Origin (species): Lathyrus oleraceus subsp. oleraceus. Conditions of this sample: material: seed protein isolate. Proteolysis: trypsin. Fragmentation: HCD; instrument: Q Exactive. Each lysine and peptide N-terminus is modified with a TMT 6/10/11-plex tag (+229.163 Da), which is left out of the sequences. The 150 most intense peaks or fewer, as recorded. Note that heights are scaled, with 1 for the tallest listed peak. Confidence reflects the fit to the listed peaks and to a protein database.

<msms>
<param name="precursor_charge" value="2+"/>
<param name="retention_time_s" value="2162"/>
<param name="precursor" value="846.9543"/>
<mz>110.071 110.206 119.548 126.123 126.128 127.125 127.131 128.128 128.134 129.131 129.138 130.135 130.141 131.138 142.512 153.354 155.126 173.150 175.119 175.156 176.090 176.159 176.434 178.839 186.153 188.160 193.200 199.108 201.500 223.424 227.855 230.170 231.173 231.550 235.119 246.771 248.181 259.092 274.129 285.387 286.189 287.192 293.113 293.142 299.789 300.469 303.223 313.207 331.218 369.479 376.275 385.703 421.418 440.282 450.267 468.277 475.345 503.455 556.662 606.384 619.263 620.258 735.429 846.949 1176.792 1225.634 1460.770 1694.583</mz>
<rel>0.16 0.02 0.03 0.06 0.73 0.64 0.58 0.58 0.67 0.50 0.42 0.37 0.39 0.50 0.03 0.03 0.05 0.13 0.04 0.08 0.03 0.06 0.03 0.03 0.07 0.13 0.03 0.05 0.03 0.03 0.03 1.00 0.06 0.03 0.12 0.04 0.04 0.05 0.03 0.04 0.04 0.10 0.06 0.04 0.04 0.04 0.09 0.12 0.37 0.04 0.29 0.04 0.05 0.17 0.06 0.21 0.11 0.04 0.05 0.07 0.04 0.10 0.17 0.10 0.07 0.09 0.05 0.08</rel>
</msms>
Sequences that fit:
* THPTYEEMVK (0.99)
Chemical formula: C70[13C]8H123N15[15N]2O22S; Explained intensity: 79%; Cleavages seen: 6 of 9; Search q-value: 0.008
Peak annotations:
376.275 → y1
475.345 → y2
606.384 → y3
735.429 → y4
1225.634 → y8
331.218 → b1
468.277 → b2
450.267 → b2-H2O
303.223 → a1
440.282 → a2
846.949 → precursor(2+)
620.258 → int. PTYEE
110.071 → H immonium
230.170 → cleaved tag
126.123 → tag reporter
126.128 → tag reporter
127.125 → tag reporter
127.131 → tag reporter
128.128 → tag reporter
128.134 → tag reporter
129.131 → tag reporter
129.138 → tag reporter
130.135 → tag reporter
130.141 → tag reporter
131.138 → tag reporter
231.173 → cleaved tag M+1